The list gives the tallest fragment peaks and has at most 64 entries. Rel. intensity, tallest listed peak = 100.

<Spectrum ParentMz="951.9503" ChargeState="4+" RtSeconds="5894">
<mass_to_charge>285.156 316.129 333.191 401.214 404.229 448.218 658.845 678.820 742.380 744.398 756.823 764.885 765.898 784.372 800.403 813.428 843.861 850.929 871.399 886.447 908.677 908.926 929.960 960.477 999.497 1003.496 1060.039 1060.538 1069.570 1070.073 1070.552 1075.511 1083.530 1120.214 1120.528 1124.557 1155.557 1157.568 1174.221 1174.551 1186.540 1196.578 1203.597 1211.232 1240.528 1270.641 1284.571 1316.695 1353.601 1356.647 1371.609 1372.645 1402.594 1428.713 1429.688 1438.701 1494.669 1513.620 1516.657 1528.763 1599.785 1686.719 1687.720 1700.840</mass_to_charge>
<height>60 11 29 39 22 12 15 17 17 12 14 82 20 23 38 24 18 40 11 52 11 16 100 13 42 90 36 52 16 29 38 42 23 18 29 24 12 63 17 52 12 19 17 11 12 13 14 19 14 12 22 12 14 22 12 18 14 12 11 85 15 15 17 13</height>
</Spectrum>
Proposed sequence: GVQYMVNHPEESWELFSATAPDLKDELNAEAWK - high, 99%
Modified residues: none | Calculated mass: 3803.7777 Da | Error: -1.5 ppm | Cleavages seen: 18 of 32 | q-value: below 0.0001 | Neutral mass: 3803.772 Da
Interpreted peaks: b3 at 285.156, int WE at 316.129, y2 at 333.191, y3 at 404.229, b4 at 448.218, y11^2 at 658.845, y13^2 at 764.885, y14^2 at 800.403, y7-H2O at 813.428, b14^2 at 843.861, y15^2 at 850.929, y16^2 at 886.447, y17^2 at 929.960, y8 at 960.477, y18^2 at 1003.496, y19^2 at 1060.039, y19^2 13C at 1060.538, y9 at 1075.511, y20^2 at 1124.557, y30^3 at 1174.221, y30^3 13C at 1174.551, y10 at 1203.597, b11 at 1284.571, y11 at 1316.695, b12-H2O at 1353.601, b24-H2O^2 at 1356.647, b12 at 1371.609, y25-H2O^2 at 1429.688, y13 at 1528.763, b14 at 1686.719, b14 13C at 1687.720, y15 at 1700.840

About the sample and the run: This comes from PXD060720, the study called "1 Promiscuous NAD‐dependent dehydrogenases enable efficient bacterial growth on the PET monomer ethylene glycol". Origin (species): Paracoccus denitrificans SD1. Sample conditions: material: cells. The digesting enzyme was trypsin. Run on Orbitrap Exploris 480, fragmented with HCD.